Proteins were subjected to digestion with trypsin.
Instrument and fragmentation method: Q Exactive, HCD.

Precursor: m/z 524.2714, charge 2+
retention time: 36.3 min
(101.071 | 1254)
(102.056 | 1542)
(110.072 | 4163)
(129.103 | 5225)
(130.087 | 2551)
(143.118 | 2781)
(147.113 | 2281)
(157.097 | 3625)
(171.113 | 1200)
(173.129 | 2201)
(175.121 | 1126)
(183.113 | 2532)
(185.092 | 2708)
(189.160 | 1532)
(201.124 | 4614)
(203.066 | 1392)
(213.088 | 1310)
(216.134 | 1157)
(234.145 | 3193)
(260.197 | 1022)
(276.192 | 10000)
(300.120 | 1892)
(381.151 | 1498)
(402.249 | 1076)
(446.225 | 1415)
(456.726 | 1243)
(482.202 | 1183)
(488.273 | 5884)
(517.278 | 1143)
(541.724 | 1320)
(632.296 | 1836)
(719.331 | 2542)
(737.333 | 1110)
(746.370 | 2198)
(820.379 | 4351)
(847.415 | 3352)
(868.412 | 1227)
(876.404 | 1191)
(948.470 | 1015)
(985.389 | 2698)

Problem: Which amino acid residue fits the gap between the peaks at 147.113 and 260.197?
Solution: The separation is 113.084, consistent with leucine or isoleucine (L/I) at residue mass 113.084.

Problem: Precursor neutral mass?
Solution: Neutral mass: 1046.528 Da; formula: (m/z − 1.00728) × 2.

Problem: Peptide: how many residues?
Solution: The peptide is 10 residues long.

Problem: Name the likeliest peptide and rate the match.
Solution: {"VTTGAQDDLK": "high, 99%"}

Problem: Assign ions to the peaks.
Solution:
  147.113 y1
  260.197 y2
  746.370 y7
  847.415 y8
  948.470 y9
  201.124 b2
  129.103 y1-H2O
  130.087 y1-NH3
  183.113 b2-H2O
  173.129 a2
  101.071 Q immonium

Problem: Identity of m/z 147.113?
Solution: The identity of the m/z 147.113 peak is y1: the last residue (K), charge 1+.